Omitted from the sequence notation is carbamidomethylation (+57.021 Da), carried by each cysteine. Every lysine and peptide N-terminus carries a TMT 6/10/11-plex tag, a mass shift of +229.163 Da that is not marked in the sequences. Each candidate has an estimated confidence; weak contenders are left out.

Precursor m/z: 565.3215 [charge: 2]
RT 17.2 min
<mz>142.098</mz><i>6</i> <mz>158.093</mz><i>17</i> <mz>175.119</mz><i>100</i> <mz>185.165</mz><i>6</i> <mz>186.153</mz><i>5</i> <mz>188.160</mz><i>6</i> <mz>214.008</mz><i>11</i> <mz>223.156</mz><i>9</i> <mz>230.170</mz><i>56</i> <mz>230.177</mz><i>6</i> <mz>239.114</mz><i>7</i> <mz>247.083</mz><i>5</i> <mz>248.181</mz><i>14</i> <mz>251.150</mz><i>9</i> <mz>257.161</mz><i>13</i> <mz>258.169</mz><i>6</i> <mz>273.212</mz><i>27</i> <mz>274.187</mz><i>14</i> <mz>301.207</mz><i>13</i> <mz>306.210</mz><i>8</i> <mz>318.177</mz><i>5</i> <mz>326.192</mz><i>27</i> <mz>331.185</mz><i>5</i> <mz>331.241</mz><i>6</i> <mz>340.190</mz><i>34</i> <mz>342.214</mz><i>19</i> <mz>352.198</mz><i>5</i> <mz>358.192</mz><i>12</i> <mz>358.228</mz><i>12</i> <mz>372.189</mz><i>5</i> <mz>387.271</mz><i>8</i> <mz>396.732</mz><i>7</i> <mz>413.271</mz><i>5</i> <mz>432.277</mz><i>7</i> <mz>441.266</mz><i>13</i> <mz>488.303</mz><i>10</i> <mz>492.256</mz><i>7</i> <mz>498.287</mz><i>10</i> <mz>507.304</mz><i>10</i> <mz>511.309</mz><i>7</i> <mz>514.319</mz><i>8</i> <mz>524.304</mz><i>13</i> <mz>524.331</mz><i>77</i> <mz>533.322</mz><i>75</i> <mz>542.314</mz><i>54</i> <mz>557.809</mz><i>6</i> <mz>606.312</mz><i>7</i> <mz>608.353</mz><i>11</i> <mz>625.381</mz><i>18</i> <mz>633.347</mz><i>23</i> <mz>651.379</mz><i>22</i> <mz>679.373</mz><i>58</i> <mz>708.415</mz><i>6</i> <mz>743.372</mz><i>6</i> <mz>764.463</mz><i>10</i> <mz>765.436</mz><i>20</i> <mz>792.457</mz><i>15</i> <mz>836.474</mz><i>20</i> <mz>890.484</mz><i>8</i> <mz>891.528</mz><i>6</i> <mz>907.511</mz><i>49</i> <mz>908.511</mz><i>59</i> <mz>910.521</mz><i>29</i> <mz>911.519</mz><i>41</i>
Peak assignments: 158.093 [y1-NH3]; 175.119 [y1]; 230.170 [intact tag]; 257.161 [y2-NH3]; 273.212 [a1]; 274.187 [y2]; 301.207 [b1]; 352.198 [THI internal]; 358.228 [b2]; 372.189 [b5^2]; 387.271 [y3]; 441.266 [b3-CH4SO]; 507.304 [y4-NH3]; 524.331 [y4]; 533.322 [p-CH4SO^2]; 542.314 [b4-CH4SO]; 606.312 [b4]; 608.353 [y5-NH3]; 625.381 [y5]; 679.373 [b5-CH4SO]; 708.415 [y6-CH4SO]; 743.372 [b5]; 765.436 [y7-CH4SO]; 792.457 [b6-CH4SO]; 891.528 [b7-CH4SO]
Candidate: AGM[+15.9949]THIVR
Confidence: firm
Other contenders: none in contention
Monoisotopic mass: 1128.6277 Da
Precursor mass error: +0.7 ppm
Explained intensity: 54%
Bond coverage: 7 of 7
Species: Mus musculus
Observed mass: 1128.628 Da
Order taken from the database: none

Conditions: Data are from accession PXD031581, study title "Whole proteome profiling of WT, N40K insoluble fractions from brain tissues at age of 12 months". This sample is of Mus musculus origin. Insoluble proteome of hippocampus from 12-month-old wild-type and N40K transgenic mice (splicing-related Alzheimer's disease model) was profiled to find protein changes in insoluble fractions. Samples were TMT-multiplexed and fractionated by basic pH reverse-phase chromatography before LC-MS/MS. Sample details: run type: fraction series; material: hippocampus; time: 12 months of age; extract: RIPA-insoluble fraction (8 M urea, 2% SDS); tmt mix: wild type and N40K transgenic; fraction: 34. Cleaved with trypsin. Data were collected with HCD fragmentation on Q Exactive HF.